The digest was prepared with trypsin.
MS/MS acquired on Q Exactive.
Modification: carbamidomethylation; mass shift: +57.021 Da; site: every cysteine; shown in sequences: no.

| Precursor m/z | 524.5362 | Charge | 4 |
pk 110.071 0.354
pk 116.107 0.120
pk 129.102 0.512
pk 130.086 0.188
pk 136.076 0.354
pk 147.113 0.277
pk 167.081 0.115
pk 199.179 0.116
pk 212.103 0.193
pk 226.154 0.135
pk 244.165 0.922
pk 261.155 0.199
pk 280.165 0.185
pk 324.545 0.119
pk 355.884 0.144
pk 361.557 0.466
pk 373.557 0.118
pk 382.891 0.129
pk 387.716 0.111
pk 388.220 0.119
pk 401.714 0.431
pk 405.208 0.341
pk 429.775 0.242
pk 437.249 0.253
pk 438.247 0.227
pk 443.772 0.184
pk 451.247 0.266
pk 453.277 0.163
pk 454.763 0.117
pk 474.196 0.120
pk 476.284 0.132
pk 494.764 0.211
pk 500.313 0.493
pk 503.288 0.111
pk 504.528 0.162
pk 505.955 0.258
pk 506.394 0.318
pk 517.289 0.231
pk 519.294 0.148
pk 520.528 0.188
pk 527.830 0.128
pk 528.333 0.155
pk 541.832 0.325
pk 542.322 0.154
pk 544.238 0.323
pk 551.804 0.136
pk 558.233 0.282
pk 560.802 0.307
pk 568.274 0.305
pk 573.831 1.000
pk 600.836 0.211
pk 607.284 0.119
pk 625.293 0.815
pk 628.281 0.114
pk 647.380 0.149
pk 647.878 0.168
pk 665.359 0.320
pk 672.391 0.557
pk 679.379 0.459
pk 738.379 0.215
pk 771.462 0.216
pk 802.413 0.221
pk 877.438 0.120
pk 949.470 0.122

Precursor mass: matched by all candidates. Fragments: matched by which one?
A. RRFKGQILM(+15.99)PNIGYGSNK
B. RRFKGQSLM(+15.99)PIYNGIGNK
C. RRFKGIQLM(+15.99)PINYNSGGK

A, namely RRFKGQILM(+15.99)PNIGYGSNK.

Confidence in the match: 0.99
Ions assigned:
y1 147.113
y2 261.155
y4 405.208
y5 568.274
y6 625.293
y7 738.379
y9 949.470
b7 2+ 443.772
b8 2+ 500.313
b9 2+ 573.831
b9 3+ 382.891
b11 2+ 679.379
y1-H2O 129.102
y1-NH3 130.086
y6-H2O 607.284
imm. Y 136.076